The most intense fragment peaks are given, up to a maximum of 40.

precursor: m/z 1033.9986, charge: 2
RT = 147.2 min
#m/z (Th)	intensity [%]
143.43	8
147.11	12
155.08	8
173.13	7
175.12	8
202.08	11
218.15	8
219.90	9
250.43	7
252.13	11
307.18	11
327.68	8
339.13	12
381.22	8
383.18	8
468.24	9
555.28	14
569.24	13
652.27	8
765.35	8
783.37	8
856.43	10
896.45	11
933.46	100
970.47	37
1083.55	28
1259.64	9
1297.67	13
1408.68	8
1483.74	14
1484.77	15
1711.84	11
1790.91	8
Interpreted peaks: 147.11 y1, 202.08 b2, 218.15 y2, 252.13 int PGP, 339.13 b4-NH3, 381.22 y3, 468.24 y4, 555.28 y5, 569.24 int PGPMGE, 856.43 y15++, 933.46 y17++, 970.47 y8, 1083.55 y9, 1297.67 y11, 1483.74 y13, 1711.84 y15
Leading candidate: SNPGPMGETLLC[Propionamide]QLSSYAK [likely, 70%] / something unlisted [unlikely, 30%]
Observed mass: 2065.983 Da

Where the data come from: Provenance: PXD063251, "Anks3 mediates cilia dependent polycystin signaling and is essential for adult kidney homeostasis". The sample analysed here came from Mus musculus. Conditions of this sample: strain: Pkd1 flox/flox; Pax8rtTA; TetOCre; material: primary kidney cell culture; extract: anti-Anks3 immunoprecipitate, 75 kDa gel band. The protein sample was treated with trypsin for digestion. The peptides were measured on Q Exactive Plus.